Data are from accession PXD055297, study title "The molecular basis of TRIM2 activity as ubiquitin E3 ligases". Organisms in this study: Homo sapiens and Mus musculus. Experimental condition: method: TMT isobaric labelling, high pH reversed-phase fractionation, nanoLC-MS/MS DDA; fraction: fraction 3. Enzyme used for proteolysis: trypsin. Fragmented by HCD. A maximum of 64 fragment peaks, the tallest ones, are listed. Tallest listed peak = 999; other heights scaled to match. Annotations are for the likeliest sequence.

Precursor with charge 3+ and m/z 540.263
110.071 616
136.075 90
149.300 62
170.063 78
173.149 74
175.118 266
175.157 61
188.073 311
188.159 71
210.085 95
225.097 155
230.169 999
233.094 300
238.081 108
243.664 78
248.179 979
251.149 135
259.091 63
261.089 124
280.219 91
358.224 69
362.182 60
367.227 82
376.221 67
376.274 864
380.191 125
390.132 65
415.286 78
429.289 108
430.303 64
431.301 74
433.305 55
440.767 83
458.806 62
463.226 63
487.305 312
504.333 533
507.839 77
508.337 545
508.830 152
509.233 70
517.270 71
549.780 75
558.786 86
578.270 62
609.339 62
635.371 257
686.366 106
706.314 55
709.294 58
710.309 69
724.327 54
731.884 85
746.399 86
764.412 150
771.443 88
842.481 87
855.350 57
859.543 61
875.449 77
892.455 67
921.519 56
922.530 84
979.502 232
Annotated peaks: H immonium = 110.071 | whole tag = 230.169 | a2 = 233.094 | b2 = 261.089 | internal ELH-H2O = 362.182 | y1 = 376.274 | internal ELH = 380.191 | b3 = 390.132 | y2-NH3 = 487.305 | y2 = 504.333 | internal EELH = 509.233 | y7-H2O²⁺ = 549.780 | y7²⁺ = 558.786 | y3 = 635.371 | b6-H2O = 709.294 | y4-H2O = 746.399 | y4 = 764.412 | y5-NH3 = 875.449 | y6 = 979.502
Peptide candidates:
#1 MEELHSQEMQK[+229.1629]: secure, 99%
Modifications: a TMT 6/10/11-plex tag on K11; Source protein: Splicing factor, proline- and glutamine-rich (Sfpq, Q8VIJ6); Position in protein: 541-551